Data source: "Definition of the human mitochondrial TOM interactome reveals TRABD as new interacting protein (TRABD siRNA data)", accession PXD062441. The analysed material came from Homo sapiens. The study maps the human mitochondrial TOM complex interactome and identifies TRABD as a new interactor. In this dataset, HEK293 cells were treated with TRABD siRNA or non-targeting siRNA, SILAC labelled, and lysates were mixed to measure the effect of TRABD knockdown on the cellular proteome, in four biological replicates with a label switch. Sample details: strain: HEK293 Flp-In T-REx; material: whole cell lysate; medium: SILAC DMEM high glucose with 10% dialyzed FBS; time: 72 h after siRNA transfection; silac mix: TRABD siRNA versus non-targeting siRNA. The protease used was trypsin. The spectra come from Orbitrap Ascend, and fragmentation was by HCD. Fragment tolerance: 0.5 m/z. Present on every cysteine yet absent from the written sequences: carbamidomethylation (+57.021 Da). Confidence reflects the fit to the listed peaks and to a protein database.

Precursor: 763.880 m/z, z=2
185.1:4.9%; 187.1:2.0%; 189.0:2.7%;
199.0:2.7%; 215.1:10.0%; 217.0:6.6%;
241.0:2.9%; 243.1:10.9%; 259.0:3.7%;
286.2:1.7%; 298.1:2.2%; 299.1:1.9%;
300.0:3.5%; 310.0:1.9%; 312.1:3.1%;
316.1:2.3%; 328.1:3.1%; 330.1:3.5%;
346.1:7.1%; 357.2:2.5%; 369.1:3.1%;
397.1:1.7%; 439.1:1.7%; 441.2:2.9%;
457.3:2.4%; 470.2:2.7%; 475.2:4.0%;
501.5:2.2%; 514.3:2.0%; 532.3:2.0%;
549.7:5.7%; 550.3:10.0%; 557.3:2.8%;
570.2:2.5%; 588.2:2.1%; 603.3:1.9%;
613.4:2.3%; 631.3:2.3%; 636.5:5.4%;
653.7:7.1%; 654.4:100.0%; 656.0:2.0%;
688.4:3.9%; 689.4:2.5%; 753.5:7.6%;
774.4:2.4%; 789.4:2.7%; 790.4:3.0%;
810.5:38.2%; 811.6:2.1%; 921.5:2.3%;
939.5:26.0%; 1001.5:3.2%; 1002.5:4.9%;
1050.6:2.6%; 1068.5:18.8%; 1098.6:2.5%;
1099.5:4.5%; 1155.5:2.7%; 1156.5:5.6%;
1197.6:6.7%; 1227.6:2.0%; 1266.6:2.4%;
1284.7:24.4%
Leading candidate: LESEEEGVPSTAIR(+10), probability 99%
Modifications: a heavy SILAC label on R14; Molecular formula: C57[13C]6H105N13[15N]4O26; Backbone bonds with an ion: 11 of 13; From protein: Cyclin-dependent kinase 1 (CDK1, P06493); Location: 37-50; Taxon: Homo sapiens; Precursor neutral mass: 1525.745 Da; Stretches of unproven order: L1-E2, S10-T11
Peak labels:
| m/z | ion |
|---|---|
| 654.4 | y6 |
| 810.5 | y8 |
| 939.5 | y9 |
| 1284.7 | y12 |
| 1068.5 | y10 |
| 243.1 | b2 |
| 215.1 | a2 |
| 753.5 | y7 |
| 1197.6 | y11 |
| 636.5 | y6-18 |
| 185.1 | y1 |
| 330.1 | b3 |
| 312.1 | b3-18 |
| 369.1 | y3 |
| 441.2 | b4-18 |
| 557.3 | y5 |
| 1050.6 | y10-18 |
| 570.2 | b5-18 |
| 1266.6 | y12-18 |
| 774.4 | b7 |
| 921.5 | y9-18 |
| 298.1 | y2 |
| 588.2 | b5 |
| 811.6 | y8 iso1 |